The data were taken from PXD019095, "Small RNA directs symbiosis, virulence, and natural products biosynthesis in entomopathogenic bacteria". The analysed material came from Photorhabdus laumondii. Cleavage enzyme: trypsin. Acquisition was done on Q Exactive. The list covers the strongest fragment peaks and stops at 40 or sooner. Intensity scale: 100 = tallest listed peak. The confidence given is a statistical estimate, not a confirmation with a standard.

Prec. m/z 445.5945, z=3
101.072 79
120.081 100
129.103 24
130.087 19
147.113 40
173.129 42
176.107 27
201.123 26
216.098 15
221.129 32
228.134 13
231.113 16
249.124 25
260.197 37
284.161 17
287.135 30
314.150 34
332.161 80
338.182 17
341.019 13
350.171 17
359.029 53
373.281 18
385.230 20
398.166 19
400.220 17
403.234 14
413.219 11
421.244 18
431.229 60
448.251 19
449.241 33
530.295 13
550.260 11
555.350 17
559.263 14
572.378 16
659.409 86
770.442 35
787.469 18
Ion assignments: {"147.113": "y1", "260.197": "y2", "373.281": "y3", "572.378": "y5", "659.409": "y6", "787.469": "y7", "249.124": "b2", "350.171": "b3", "449.241": "b4", "129.103": "y1-H2O", "130.087": "y1-NH3", "555.350": "y5-NH3", "770.442": "y7-NH3", "385.230": "y7-H2O 2+", "231.113": "b2-H2O", "332.161": "b3-H2O", "431.229": "b4-H2O", "530.295": "b5-H2O", "221.129": "a2", "421.244": "a4", "173.129": "int. TV-CO", "201.123": "int. TV", "216.098": "int. QS", "228.134": "int. VQ", "287.135": "int. SQA", "400.220": "int. SQAL", "101.072": "immonium Q", "120.081": "immonium F"}
Suggested sequence: FTTVVQSQALLK
Reliability: 99%
PTMs: none; Formula: C61H103N15O18; Calculated monoisotopic mass: 1333.7606 Da; Cleavages seen: 9 of 11; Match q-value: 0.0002; Measured neutral mass: 1333.762 Da; Order not fixed by the main ion series: F1-T2, Q8-A9